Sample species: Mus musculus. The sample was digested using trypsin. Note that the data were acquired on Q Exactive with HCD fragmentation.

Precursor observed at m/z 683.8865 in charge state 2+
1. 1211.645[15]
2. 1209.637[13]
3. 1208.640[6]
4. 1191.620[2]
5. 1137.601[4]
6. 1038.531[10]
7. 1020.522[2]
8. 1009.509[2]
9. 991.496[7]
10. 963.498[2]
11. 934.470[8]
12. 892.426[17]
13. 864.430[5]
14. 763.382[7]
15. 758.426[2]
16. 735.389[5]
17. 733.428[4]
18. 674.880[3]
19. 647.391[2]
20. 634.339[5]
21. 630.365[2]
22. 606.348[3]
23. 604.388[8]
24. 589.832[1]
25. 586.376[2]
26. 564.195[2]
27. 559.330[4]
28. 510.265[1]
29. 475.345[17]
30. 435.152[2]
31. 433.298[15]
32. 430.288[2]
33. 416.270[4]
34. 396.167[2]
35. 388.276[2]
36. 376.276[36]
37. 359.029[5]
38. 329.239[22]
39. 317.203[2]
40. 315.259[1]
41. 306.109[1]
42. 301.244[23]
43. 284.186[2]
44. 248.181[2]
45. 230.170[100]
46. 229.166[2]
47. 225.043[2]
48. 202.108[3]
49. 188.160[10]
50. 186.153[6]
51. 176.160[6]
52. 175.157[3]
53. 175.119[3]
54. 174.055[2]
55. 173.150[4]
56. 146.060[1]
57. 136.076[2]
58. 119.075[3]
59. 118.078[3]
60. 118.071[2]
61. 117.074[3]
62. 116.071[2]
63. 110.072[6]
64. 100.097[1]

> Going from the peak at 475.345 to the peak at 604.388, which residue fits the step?
Subtraction gives 129.043, which matches the residue mass of glutamate (E) (129.043).

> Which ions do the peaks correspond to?
y1 +K[TMT6plex] 376.276
y2 +V 475.345
y3 +E 604.388
y4 +E 733.428
y6 +SW[Dioxidation] 1038.531
b1 +[TMT6plex]-V 329.239
b2 +S 416.270
b3 +W[Dioxidation] 634.339
b4 +E 763.382
b5 +E 892.426
b6 +V 991.496
y3-18 586.376
y5-17 934.470
y6-18 1020.522
a1 301.244
a2 388.276
a3 606.348
a4 735.389
a5 864.430
a6 963.498
precursor-18^2 674.880
internal SW[Dioxidation] 306.109
internal SW[Dioxidation]E 435.152
internal SW[Dioxidation]EE 564.195
whole tag 230.170

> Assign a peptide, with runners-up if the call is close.
[TMT6plex]-VSW[Dioxidation]EEVK[TMT6plex] (prob. 90%)